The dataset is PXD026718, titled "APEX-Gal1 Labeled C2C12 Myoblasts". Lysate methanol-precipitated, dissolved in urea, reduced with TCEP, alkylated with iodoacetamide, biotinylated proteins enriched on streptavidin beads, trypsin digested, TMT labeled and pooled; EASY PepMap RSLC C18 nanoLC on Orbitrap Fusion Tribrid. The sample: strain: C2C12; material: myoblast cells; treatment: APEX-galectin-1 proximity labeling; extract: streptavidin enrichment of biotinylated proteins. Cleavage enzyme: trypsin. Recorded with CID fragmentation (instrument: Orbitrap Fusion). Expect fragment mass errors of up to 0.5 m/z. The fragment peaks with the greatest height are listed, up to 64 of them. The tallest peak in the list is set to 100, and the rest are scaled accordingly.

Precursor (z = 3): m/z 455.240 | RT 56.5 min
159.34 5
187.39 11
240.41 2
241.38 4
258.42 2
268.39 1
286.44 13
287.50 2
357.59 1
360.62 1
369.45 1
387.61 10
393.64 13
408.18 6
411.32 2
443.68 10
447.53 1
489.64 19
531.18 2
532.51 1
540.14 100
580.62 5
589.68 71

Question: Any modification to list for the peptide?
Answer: Yes. Modification list: a TMT 6/10/11-plex tag on K10.

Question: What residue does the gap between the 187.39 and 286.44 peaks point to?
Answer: A difference of 99.05 is observed; it matches valine (V), residue mass 99.07.

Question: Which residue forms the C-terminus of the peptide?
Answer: Lysine [K].

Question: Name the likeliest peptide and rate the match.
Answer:
  DAVTYTEHAK[TMT6plex] (prob. 99%)

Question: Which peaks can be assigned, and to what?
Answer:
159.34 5 a2
187.39 11 b2
240.41 2 unknown
241.38 4 unknown
258.42 2 a3
268.39 1 unknown
286.44 13 b3
287.50 2 unknown
357.59 1 unknown
360.62 1 unknown
369.45 1 unknown
387.61 10 b4 or y8-H2O 3+
393.64 13 y8 3+
408.18 6 y5 2+
411.32 2 unknown
443.68 10 unknown
447.53 1 unknown
489.64 19 y6 2+
531.18 2 y7-H2O 2+
532.51 1 unknown
540.14 100 y7 2+
580.62 5 y8-H2O 2+
589.68 71 y8 2+

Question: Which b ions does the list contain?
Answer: b2 and b3.

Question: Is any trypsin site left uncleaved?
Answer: None present.

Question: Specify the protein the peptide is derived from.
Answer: Histone H4 (H4c1, P62806), residues 69 to 78; number of other genes with the same peptide: 1.